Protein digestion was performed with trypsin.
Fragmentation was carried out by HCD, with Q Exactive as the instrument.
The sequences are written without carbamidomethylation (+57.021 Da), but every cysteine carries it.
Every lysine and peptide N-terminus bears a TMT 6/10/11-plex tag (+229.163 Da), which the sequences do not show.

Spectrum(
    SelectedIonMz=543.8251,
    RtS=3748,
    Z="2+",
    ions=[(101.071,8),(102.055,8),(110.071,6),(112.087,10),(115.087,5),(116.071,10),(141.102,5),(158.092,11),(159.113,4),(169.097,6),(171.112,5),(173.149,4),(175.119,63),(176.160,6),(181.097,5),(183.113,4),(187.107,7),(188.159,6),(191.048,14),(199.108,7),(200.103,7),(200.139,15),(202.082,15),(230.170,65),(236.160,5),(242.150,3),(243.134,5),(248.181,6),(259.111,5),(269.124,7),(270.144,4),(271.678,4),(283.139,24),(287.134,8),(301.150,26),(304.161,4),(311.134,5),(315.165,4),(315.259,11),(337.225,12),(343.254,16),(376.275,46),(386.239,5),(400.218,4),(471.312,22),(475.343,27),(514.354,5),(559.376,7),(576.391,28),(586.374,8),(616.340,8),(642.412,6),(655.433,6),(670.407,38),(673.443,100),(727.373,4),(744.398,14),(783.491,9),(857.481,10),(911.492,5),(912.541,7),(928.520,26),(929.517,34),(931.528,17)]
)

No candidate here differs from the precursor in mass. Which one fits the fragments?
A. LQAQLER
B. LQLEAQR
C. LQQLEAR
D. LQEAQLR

Result: A, LQAQLER.

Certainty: 98%
Peak assignments:
ion	m/z
imm(Q)	101.071
imm(E)	102.055
imm(R-NH3)	112.087
y1-NH3	158.092
y1	175.119
tag ion	230.170
y2-NH3	287.134
y2	304.161
a1	315.259
b1	343.254
y3-NH3	400.218
b2	471.312
a3	514.354
y5	616.340
a4	642.412
b4	670.407
y6-NH3	727.373
y6	744.398
b5	783.491
b6	912.541